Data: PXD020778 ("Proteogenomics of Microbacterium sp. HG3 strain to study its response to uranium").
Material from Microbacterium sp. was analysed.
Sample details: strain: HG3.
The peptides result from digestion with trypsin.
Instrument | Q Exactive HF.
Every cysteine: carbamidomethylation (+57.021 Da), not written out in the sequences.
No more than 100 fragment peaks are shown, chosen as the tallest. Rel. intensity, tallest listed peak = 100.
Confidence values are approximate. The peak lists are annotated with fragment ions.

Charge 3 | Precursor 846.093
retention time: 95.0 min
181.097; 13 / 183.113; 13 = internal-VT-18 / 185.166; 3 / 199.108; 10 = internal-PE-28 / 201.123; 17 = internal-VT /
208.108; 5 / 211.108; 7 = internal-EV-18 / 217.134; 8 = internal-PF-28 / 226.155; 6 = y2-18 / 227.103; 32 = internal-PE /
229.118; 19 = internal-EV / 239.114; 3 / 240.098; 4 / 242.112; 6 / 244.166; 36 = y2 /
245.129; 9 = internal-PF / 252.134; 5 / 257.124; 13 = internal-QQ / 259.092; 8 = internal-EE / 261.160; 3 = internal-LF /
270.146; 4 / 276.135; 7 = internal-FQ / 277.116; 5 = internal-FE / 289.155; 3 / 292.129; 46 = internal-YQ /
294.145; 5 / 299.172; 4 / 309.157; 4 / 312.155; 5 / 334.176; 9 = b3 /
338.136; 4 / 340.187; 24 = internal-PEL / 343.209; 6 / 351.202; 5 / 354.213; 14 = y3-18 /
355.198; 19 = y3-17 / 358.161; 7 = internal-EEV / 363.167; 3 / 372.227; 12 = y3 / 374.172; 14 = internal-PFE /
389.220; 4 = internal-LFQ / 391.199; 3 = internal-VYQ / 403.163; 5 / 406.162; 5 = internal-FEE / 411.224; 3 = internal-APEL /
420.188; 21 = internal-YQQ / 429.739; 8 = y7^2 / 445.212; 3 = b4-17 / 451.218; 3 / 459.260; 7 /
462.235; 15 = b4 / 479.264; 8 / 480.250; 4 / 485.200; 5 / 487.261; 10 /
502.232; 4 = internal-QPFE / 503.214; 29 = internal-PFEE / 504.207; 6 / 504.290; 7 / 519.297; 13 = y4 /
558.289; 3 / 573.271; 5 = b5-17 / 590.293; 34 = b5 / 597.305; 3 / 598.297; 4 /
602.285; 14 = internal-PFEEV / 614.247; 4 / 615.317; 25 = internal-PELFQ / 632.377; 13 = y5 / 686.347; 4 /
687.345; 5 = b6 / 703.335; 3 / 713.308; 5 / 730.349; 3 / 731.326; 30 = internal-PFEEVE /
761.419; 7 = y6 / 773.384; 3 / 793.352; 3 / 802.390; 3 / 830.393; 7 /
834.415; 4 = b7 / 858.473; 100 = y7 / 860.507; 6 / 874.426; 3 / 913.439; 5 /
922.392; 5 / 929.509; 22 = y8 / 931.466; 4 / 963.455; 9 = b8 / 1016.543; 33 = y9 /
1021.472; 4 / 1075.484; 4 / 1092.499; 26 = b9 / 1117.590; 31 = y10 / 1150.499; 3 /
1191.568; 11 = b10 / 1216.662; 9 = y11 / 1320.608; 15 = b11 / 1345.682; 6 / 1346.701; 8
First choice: AVYQQPFEEVEVTSAPELFQPK
Assignment confidence: 0.99
Molecular formula: C117H174N26O37; Calculated mass: 2535.2533 Da; Share of listed intensity explained: 78%; Bonds covered: 18 of 21; Observed mass: 2535.257 Da